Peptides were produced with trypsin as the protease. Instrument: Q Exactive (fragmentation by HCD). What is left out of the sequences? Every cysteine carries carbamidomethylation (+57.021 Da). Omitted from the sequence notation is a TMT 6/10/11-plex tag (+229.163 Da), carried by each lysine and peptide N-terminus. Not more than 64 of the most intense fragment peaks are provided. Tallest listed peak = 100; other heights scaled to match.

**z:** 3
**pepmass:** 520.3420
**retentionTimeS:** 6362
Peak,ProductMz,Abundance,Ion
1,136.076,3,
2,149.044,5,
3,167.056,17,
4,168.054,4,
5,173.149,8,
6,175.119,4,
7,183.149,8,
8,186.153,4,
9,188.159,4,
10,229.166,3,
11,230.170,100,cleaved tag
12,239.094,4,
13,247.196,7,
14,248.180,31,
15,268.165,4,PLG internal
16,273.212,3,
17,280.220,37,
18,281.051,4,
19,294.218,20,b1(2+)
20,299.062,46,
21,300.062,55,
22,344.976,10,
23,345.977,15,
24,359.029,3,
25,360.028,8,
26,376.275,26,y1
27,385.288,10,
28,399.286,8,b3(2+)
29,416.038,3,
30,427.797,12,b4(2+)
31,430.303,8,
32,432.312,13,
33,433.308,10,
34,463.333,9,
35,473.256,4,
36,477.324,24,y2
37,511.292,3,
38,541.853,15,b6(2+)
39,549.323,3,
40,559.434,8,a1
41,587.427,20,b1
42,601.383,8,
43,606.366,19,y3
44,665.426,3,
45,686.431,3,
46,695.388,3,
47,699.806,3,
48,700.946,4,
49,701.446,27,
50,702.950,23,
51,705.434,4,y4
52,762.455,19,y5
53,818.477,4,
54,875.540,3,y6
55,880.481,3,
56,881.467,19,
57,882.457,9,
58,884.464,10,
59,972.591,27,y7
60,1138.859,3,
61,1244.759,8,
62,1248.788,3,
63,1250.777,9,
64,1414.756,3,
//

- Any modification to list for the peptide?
  None to report.

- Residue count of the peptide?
  Its length is 8 residues.

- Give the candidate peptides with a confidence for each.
  KPLGVETK [high]

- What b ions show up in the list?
  b1, b3, b4 and b6.